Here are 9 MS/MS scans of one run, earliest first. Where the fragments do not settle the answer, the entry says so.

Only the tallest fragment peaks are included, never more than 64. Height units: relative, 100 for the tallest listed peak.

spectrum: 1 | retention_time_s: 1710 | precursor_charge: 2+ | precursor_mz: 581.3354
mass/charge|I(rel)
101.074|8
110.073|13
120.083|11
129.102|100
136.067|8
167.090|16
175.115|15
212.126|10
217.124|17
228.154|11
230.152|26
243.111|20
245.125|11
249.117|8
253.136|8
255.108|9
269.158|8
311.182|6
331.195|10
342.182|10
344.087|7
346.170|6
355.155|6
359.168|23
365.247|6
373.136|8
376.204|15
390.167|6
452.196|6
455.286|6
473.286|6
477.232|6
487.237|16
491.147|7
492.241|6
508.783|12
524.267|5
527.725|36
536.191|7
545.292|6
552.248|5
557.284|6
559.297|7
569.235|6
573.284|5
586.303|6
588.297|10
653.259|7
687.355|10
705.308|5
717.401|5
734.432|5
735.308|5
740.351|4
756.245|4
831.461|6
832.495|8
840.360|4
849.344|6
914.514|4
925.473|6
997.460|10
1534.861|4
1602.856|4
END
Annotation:
734.43	y6
831.46	y7
230.15	b2
331.20	b3
129.10	y1-H2O
717.40	y6-NH3
914.51	y8-H2O
120.08	Imm-F
Suggested sequence: TKTPFNQVVK
P(correct): 0.90
Calculated monoisotopic mass: 1160.6554 Da
Bonds covered: 3 of 9
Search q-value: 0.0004
Measured neutral mass: 1160.656 Da

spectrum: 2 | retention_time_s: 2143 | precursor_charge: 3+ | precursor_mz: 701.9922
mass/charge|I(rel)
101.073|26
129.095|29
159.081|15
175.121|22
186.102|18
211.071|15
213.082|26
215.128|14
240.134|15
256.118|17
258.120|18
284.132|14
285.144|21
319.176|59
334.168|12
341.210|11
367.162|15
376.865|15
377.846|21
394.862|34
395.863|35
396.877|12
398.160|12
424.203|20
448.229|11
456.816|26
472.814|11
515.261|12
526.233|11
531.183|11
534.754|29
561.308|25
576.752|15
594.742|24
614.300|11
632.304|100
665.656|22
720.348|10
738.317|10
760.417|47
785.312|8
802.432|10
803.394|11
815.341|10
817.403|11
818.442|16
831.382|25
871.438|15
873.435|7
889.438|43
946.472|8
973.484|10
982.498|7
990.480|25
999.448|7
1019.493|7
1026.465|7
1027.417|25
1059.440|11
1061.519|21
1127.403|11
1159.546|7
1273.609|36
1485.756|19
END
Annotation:
175.12	y1
319.18	y3
561.31	y5
889.44	y8
990.48	y9
1061.52	y10
1273.61	y12
831.38	b8
871.44	y8-H2O
973.48	y9-NH3
1159.55	y11-NH3
240.13	b2-H2O
101.07	Imm-Q
Suggested sequence: KEAGMDAQPDATEQALEGSR
P(correct): 0.90
Calculated monoisotopic mass: 2102.9539 Da
Bonds covered: 7 of 19
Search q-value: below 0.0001
Measured neutral mass: 2102.955 Da

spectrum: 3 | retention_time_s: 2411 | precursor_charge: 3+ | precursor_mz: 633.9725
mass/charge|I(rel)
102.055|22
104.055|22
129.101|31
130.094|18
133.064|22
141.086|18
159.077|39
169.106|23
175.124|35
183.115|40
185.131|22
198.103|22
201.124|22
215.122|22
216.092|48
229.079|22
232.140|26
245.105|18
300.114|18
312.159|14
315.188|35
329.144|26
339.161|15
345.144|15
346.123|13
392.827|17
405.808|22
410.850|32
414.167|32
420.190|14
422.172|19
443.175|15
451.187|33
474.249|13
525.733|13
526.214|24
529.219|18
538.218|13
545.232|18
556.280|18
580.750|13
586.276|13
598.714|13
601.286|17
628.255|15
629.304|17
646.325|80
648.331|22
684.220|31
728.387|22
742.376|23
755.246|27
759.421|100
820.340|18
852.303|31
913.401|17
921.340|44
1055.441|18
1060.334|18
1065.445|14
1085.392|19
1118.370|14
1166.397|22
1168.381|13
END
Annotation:
175.12	y1
232.14	y2
474.25	y4
646.33	y6
759.42	y7
913.40	b9
629.30	y6-NH3
102.06	a1
201.12	a2
312.16	internal VDP
414.17	internal PSDN
Suggested sequence: EVGVDPSDNEVITAQNGR
P(correct): 0.90
Calculated monoisotopic mass: 1898.8970 Da
Bonds covered: 6 of 17
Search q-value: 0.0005
Measured neutral mass: 1898.896 Da

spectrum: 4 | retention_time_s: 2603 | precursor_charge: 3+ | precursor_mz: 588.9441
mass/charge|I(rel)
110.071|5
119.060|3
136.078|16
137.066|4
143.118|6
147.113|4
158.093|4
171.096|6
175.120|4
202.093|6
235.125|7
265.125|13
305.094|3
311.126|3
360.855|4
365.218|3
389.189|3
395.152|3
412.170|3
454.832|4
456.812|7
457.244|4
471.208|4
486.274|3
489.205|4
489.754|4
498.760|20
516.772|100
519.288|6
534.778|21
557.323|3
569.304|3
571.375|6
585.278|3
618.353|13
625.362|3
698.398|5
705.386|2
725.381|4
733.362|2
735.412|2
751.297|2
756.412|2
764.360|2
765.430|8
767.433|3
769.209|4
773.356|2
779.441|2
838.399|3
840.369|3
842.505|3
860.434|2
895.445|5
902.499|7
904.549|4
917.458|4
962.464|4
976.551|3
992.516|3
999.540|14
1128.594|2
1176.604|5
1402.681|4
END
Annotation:
175.12	y1
519.29	y5
618.35	y6
765.43	y7
902.50	y8
999.54	y9
1128.59	y10
158.09	y1-NH3
110.07	Imm-H
136.08	Imm-Y
Suggested sequence: YEASGEEPHFVISSGR
P(correct): 0.90
Calculated monoisotopic mass: 1763.8115 Da
Bonds covered: 7 of 15
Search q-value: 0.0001
Measured neutral mass: 1763.810 Da

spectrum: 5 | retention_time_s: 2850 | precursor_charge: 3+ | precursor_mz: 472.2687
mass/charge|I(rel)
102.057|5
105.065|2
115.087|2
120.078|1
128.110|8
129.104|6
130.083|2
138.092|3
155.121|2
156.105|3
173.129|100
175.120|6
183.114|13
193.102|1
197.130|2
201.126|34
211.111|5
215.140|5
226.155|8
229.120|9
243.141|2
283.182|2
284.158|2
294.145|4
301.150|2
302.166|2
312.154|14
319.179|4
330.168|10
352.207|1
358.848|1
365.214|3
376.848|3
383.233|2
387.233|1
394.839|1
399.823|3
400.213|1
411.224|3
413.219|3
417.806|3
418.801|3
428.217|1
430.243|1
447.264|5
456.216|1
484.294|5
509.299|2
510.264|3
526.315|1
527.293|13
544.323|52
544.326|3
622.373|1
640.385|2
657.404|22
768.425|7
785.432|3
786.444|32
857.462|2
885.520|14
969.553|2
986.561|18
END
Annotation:
175.12	y1
447.26	y4
544.32	y5
657.40	y6
786.44	y7
885.52	y8
986.56	y9
201.13	b2
330.17	b3
430.24	y4-NH3
526.32	y5-H2O
527.29	y5-NH3
640.39	y6-NH3
768.43	y7-H2O
969.55	y9-NH3
183.11	b2-H2O
312.15	b3-H2O
411.22	b4-H2O
173.13	a2
302.17	a3
211.11	internal EV-H2O
226.16	internal PK
229.12	internal EV
102.06	Imm-E
Suggested sequence: SIEVTVEIPKGSR
P(correct): 0.99
Calculated monoisotopic mass: 1413.7827 Da
Bonds covered: 9 of 12
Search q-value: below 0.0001
Measured neutral mass: 1413.784 Da

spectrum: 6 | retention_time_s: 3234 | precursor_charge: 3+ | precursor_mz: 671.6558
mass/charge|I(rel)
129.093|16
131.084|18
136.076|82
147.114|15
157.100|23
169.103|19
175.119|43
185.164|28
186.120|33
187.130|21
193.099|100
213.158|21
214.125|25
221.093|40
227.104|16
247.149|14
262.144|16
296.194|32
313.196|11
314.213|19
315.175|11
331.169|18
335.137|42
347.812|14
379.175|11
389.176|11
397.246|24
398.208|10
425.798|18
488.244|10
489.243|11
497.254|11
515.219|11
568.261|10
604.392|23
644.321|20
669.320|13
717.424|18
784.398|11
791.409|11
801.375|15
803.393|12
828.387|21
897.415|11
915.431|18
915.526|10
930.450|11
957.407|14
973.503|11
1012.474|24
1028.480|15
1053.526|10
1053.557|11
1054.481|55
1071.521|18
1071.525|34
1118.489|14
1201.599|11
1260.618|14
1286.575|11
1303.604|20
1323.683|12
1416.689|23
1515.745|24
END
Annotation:
175.12	y1
331.17	y5++
568.26	y9++
221.09	b2
335.14	b3
644.32	y5-NH3
1071.52	y9-CH4SO
1118.49	y9-NH3
1303.60	y11-CH4SO
1416.69	y12-CH4SO
193.10	a2
136.08	Imm-Y
Suggested sequence: GYNVVLTMPETM[+15.9949]SNERR
P(correct): 0.90
Calculated monoisotopic mass: 2011.9455 Da
Bonds covered: 5 of 16
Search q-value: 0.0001
Measured neutral mass: 2011.946 Da

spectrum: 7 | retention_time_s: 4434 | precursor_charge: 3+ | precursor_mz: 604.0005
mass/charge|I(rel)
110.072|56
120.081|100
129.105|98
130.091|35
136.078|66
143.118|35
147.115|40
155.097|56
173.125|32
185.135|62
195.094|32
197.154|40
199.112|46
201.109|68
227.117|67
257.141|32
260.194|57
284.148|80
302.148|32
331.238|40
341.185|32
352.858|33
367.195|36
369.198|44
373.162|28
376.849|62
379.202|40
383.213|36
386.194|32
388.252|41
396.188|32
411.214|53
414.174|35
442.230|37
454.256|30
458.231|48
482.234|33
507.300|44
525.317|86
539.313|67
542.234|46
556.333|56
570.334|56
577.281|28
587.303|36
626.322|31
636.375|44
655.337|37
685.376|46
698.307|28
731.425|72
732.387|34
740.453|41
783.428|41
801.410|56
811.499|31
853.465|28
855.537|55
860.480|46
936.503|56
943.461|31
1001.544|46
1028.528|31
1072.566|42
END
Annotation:
147.12	y1
260.19	y2
331.24	y3
731.43	y7
860.48	y8
853.47	b10
Suggested sequence: LAVIGGDGIGPEVTAEALK
P(correct): 0.90
Calculated monoisotopic mass: 1808.9884 Da
Bonds covered: 6 of 18
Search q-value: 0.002
Measured neutral mass: 1808.980 Da

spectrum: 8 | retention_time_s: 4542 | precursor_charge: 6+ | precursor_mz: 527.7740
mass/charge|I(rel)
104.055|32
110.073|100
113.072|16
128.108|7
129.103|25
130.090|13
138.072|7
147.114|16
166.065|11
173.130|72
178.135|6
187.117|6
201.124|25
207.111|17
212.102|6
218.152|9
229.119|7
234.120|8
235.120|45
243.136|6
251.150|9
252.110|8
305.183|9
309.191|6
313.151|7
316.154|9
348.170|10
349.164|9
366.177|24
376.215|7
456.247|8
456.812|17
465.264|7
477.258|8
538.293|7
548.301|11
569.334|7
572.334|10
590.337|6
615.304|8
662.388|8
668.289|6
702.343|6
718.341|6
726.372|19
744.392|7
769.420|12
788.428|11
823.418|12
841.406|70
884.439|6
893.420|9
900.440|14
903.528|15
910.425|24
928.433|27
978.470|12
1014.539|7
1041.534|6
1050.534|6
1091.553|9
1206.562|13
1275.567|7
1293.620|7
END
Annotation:
147.11	y1
218.15	y2
305.18	y3
376.22	y4
548.30	y6
903.53	y9
201.12	b2
316.15	b3
129.10	y1-H2O
173.13	a2
349.16	internal PHN
366.18	internal DLH
477.26	internal PHNK
104.06	Imm-M
110.07	Imm-H
Suggested sequence: SLDLHPERTIEDSIVGMMPHNKLTAASAK
P(correct): 0.90
Calculated monoisotopic mass: 3160.6009 Da
Bonds covered: 8 of 28
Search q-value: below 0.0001
Measured neutral mass: 3160.600 Da

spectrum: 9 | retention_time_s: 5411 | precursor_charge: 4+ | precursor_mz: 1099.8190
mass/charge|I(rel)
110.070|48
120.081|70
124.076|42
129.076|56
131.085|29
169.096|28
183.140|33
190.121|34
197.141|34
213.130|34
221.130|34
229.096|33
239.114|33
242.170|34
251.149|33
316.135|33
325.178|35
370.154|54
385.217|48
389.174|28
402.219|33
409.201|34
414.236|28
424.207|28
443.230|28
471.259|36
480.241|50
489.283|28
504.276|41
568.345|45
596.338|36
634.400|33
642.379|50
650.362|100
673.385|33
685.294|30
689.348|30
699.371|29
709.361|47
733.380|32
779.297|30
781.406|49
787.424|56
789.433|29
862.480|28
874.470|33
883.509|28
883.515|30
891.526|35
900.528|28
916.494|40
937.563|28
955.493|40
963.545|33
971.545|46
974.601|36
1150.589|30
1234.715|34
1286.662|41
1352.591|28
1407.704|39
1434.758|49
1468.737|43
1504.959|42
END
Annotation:
650.36	y5
787.42	y6
971.55	y8
955.49	b27+++
385.22	y3-NH3
110.07	Imm-H
120.08	Imm-F
Suggested sequence: SANNLPGVHILAADQLNTYDVLKSDDVVFSVEALHTFINR
P(correct): 0.60
Measured neutral mass: 4395.247 Da

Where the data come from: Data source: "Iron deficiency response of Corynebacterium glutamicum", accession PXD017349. Organism(s): Corynebacterium glutamicum ATCC 13032. Conditions of this sample: strain: ATCC 13032; genotype: wild type; material: cells; medium: glucose minimal medium; time: late exponential phase; treatment: regular iron; dose: 36 µM iron. Digestion protease: trypsin. MS/MS acquired on TripleTOF 6600.